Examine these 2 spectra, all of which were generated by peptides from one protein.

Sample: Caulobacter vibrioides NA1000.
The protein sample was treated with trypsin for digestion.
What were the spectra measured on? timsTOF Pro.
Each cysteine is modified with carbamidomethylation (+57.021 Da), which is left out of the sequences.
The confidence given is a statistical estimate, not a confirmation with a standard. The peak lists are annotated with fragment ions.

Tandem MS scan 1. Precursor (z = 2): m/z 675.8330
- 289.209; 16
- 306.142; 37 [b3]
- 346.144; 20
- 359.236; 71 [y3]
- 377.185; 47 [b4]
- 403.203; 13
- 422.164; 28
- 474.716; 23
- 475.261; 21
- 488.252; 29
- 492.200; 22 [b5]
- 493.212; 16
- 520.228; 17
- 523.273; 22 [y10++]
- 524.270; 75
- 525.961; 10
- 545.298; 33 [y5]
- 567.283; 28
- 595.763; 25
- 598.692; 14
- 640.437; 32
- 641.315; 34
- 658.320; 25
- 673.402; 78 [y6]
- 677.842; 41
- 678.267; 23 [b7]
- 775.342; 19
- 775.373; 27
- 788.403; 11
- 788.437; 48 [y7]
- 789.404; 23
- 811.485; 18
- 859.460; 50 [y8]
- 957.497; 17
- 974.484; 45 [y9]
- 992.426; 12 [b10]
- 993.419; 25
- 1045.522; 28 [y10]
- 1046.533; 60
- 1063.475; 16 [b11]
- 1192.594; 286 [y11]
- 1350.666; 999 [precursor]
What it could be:
1. ASFADADKADALR (confident)

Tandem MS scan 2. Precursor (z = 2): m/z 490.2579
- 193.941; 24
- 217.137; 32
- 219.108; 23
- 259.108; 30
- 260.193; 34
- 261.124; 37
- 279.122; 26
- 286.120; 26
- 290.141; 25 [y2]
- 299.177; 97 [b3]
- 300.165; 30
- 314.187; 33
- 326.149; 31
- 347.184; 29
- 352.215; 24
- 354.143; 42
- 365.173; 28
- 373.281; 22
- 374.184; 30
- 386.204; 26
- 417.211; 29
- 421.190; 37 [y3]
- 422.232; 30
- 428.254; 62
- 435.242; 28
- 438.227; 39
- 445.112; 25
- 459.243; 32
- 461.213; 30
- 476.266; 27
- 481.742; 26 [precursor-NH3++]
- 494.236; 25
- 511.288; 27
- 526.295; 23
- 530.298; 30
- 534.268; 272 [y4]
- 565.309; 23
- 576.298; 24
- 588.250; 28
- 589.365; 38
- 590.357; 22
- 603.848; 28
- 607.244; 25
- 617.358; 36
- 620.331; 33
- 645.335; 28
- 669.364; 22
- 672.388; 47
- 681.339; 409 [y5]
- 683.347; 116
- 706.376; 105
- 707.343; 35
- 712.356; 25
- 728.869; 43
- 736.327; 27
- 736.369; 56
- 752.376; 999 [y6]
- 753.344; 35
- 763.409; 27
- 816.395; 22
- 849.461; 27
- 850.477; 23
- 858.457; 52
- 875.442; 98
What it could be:
1. NIAFLMDR (confident)

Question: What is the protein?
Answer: HipA-family phosphatidylinositol 3/4-kinase (CCNA_02858, A0A0H3CA56).

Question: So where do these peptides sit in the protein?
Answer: ASFADADKADALR (151-163), NIAFLMDR (331-338).

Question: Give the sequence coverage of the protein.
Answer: Coverage = 21/435 residues = 5%.